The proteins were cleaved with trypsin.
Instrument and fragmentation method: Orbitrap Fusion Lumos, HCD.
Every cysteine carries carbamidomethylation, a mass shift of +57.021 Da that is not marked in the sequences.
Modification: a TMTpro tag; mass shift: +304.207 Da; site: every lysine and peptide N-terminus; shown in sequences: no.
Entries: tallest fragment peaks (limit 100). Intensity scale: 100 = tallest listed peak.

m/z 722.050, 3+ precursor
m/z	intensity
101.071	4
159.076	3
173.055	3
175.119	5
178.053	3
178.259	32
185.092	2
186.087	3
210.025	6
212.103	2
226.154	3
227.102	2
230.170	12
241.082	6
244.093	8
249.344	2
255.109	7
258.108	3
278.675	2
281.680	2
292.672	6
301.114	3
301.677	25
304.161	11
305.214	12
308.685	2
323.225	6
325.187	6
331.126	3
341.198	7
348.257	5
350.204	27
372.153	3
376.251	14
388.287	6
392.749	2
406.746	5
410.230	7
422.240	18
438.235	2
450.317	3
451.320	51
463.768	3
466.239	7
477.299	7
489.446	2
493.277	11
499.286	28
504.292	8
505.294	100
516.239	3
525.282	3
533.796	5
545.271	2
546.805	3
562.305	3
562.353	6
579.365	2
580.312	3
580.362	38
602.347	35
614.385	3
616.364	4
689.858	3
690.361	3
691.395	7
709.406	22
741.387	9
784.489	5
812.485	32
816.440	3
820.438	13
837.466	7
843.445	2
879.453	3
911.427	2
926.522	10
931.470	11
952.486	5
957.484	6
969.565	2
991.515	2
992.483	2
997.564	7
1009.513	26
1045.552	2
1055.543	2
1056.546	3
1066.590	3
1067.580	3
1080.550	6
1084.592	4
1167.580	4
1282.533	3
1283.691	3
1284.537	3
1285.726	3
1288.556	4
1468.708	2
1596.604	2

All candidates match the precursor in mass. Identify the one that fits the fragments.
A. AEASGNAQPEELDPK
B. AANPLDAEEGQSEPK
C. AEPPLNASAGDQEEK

(C)
Number of matched b and y ions: 3 for A, 2 for B and 15 for C.

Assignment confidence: high, 99%
Interpreted peaks:
| m/z | ion |
|---|---|
| 451.320 | y1 |
| 580.362 | y2 |
| 709.406 | y3 |
| 837.466 | y4 |
| 952.486 | y5 |
| 1009.513 | y6 |
| 1080.550 | y7 |
| 1167.580 | y8 |
| 376.251 | b1 |
| 505.294 | b2 |
| 602.347 | b3 |
| 812.485 | b5 |
| 926.522 | b6 |
| 997.564 | b7 |
| 1084.592 | b8 |
| 562.353 | y2-H2O |
| 281.680 | y2-H2O++ |
| 691.395 | y3-H2O |
| 820.438 | y4-NH3 |
| 410.230 | y4-H2O++ |
| 992.483 | y6-NH3 |
| 1066.590 | b8-H2O |
| 348.257 | a1 |
| 477.299 | a2 |
| 784.489 | a5 |
| 969.565 | a7 |
| 159.076 | internal-AS |
| 173.055 | internal-GD |
| 186.087 | internal-NA |
| 227.102 | internal-EP |
| 244.093 | internal-DQ |
| 258.108 | internal-QE |
| 301.114 | internal-GDQ |
| 325.187 | internal-PLN |
| 331.126 | internal-SAGD |
| 372.153 | internal-AGDQ |
| 422.240 | internal-PPLN |
| 493.277 | internal-PPLNA |
| 580.312 | internal-PPLNAS |
| 101.071 | Imm-Q |
| 305.214 | tag ion |